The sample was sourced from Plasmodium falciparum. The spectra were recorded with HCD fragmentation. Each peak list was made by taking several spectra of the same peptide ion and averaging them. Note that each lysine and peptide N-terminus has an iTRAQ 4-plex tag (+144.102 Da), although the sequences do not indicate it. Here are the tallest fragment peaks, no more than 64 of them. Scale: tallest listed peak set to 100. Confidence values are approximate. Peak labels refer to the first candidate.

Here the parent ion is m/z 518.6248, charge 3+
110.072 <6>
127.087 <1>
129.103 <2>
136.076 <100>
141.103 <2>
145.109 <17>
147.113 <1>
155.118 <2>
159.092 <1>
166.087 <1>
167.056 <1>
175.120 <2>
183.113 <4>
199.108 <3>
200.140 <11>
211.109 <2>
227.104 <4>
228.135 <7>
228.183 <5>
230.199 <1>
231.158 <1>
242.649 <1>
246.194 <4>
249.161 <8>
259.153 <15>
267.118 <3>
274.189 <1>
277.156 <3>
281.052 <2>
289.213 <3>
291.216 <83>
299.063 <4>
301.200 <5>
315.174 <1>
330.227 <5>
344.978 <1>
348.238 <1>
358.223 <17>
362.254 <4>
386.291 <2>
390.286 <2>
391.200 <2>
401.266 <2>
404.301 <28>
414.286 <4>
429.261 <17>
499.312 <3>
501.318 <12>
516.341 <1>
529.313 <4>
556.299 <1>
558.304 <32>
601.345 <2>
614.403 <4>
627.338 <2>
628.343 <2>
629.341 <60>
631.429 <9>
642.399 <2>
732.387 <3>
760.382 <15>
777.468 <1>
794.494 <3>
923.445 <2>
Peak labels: 291.216 = y1; 404.301 = y2; 631.429 = y4; 794.494 = y5; 259.153 = b1; 358.223 = b2; 429.261 = b3; 558.304 = b4; 629.341 = b5; 760.382 = b6; 923.445 = b7; 274.189 = y1-NH3; 386.291 = y2-H2O; 501.318 = y3-NH3; 614.403 = y4-NH3; 777.468 = y5-NH3; 231.158 = a1; 330.227 = a2; 401.266 = a3; 601.345 = a5; 732.387 = a6; 200.140 = int(LN-CO); 228.135 = int(LN); 249.161 = int(YL-CO); 277.156 = int(YL); 391.200 = int(YLN); 136.076 = imm. Y; 145.109 = intact tag
Assignment: NVAEAMYLNIK, secure, 99%
Modified residues: only the fixed ones; Molecular formula: C64[13C]6H116N16[15N]2O19S; Bond coverage: 9 of 10; Taxon: Plasmodium falciparum; Residues whose order the peaks leave open: L8-N9